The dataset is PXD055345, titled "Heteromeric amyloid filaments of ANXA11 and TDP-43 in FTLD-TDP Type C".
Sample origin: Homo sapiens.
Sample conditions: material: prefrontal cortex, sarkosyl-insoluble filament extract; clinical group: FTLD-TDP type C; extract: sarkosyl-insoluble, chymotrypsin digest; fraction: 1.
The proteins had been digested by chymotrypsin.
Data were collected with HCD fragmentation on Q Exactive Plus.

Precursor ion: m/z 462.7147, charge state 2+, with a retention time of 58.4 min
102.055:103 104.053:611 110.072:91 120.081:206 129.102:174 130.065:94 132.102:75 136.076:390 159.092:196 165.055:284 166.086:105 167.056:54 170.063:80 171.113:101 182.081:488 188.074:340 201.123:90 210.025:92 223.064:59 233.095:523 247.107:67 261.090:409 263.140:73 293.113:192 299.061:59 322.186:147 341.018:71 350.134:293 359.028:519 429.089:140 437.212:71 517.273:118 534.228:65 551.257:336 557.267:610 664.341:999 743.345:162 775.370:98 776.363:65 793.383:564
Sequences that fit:
1) MELNDRF, probability 99%
Mods: none
Molecular formula: C39H61N11O13S
Calculated mass: 923.4171 Da
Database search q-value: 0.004
Source protein: Glial fibrillary acidic protein (GFAP, P14136)
Residues: 74-80
Species: Homo sapiens
Neutral mass: 923.415 Da
Specificity: one end was not made by the enzyme
Order not fixed by the main ion series: none
Peak identities: y1 (166.09), y2 (322.19), y3 (437.21), y4 (551.26), y5 (664.34), y6 (793.38), b2 (261.09), y4-17 (534.23), y6-18 (775.37), y6-17 (776.36), a2 (233.10), immonium E (102.06), immonium M (104.05), immonium F (120.08)